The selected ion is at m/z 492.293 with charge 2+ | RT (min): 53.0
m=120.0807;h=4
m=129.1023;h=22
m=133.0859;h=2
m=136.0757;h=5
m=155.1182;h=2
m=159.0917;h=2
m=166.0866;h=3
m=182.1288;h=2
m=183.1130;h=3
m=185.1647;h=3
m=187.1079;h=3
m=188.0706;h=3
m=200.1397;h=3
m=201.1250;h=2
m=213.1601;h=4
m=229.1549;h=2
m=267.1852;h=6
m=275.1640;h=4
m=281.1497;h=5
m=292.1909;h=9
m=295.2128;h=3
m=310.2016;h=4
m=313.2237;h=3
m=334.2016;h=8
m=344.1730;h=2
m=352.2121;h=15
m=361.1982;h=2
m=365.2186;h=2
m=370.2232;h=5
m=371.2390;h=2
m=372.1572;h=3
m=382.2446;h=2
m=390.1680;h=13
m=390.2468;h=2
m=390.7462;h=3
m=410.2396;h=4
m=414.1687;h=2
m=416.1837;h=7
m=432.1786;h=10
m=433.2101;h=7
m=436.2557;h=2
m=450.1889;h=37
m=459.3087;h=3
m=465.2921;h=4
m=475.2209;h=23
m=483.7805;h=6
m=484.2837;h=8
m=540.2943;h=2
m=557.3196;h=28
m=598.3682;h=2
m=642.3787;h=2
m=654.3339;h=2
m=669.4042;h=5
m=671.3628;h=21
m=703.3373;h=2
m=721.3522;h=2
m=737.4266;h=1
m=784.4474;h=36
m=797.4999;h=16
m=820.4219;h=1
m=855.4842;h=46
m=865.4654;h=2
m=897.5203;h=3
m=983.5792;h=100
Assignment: KALNPVRW (prob. 99%)
Monoisotopic mass: 982.5712 Da; Matched intensity: 49%; Bond coverage: 6 of 7; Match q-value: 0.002; Protein match: S-adenosylmethionine-dependent nucleotide dehydratase RSAD2 (RSAD2, Q8WXG1); Location: 238-245; Neutral mass: 982.571 Da; Order taken from the database: P5-V6
Peak labels:
immonium W 159.09
b2-H2O 182.13
b2-NH3 183.11
b2 200.14
b3-H2O 295.21
b3 313.22
y2-NH3 344.17
y2 361.20
b7^2 390.25
b4-NH3 410.24
prec-NH3^2 483.78
y4-NH3 540.29
y4 557.32
y5-NH3 654.33
y5 671.36
y6 784.45
y7 855.48
prec 983.58

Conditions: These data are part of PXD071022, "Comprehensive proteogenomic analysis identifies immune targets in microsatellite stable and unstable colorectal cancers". Sample species: Homo sapiens. Recorded for this sample: material: primary tumor tissue (colon); clinical group: colorectal adenocarcinoma; extract: HLA class I peptides (W6/32 immunoprecipitation). Which protease was used? None; the peptides were measured undigested. Instrument | Orbitrap Ascend.